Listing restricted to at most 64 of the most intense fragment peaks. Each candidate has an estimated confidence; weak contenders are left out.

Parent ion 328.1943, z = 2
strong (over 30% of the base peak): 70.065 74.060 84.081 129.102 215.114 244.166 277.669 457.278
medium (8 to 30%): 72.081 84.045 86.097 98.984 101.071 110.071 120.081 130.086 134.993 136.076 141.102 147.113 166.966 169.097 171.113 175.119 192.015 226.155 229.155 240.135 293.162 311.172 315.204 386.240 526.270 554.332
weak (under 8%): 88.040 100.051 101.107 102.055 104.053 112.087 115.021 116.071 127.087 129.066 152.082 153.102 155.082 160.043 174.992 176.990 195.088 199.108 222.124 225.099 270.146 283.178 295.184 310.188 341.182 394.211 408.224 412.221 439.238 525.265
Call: TPAAAPK (99%)
Formula: C29H50N8O9
Calculated mass: 654.3701 Da
Bonds covered: 6 of 6
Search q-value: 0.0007
Protein match: Ribosomal protein L23A (RpL23A, Q5UAR5)
Position in protein: 27-33
Neutral mass: 654.374 Da
Residues whose order the peaks leave open: none
Marked peaks:
70.065  P immonium
74.060  a1
84.081  K-NH3 immonium
101.107  K immonium
129.102  y1-H2O
130.086  y1-NH3
141.102  int PA-CO
147.113  y1
169.097  int PA
171.113  a2
199.108  b2
226.155  y2-H2O
240.135  int PAA
244.166  y2
270.146  b3
277.669  y6²⁺
311.172  int PAAA
315.204  y3
341.182  b4
386.240  y4
394.211  b5-H2O
408.224  int PAAAP
412.221  b5
457.278  y5
554.332  y6

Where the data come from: The sample was obtained from Bombyx mori. Sample conditions: material: whole animal; time: pupa, day 3 post-pupation; stage: pupa. The protein sample was treated with trypsin for digestion. Instrument used: Orbitrap Exploris 480. Fragmentation used: HCD.